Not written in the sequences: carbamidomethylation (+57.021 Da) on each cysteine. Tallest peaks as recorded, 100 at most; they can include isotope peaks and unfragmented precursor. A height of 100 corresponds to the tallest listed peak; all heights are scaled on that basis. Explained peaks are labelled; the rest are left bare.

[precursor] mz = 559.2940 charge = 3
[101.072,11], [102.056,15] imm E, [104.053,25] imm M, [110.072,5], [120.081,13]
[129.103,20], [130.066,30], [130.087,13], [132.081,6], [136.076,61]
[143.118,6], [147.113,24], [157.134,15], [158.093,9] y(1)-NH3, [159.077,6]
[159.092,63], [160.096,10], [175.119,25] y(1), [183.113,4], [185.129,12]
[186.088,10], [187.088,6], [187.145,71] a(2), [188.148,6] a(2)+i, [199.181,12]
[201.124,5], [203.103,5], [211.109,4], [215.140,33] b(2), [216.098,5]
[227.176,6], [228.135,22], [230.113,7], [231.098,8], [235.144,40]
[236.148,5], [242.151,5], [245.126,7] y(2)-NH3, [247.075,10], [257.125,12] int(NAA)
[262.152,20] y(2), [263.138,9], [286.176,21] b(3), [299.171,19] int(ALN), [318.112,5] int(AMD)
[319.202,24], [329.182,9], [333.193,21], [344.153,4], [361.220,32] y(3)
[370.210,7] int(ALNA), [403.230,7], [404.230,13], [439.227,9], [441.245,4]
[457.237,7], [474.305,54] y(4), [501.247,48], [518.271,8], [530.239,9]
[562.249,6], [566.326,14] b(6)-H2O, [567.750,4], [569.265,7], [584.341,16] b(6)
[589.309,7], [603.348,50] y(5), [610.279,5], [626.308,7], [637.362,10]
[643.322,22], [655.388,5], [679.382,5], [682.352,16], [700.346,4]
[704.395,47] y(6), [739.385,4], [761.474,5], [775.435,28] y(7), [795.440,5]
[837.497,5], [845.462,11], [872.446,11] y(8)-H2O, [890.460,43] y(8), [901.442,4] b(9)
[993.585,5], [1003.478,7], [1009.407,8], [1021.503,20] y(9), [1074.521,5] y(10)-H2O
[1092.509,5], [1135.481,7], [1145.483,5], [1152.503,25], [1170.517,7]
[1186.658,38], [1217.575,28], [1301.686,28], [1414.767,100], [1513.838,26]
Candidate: TLALNAAMDATELVSR
How sure: 99%
Elemental formula: C70H122N20O25S
Theoretical neutral mass: 1674.8611 Da
Mass error: -0.5 ppm
Share of listed intensity explained: 37%
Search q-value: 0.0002
Source protein: T-complex protein 1 subunit alpha (Tb11.01.8510, Q381B0)
Protein positions: 408-423
Measured neutral mass: 1674.860 Da
Order not shown by the fragments: T1-L2, L4-A6

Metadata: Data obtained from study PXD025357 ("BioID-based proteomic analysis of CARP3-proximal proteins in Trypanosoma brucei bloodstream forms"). organism=Trypanosoma brucei. Sample conditions: material: cells; time: bloodstream form. The protease used was trypsin. The instrument used was Q Exactive. The peak lists were processed by MaxQuant, which moves fragments of known charge to their 1+ m/z.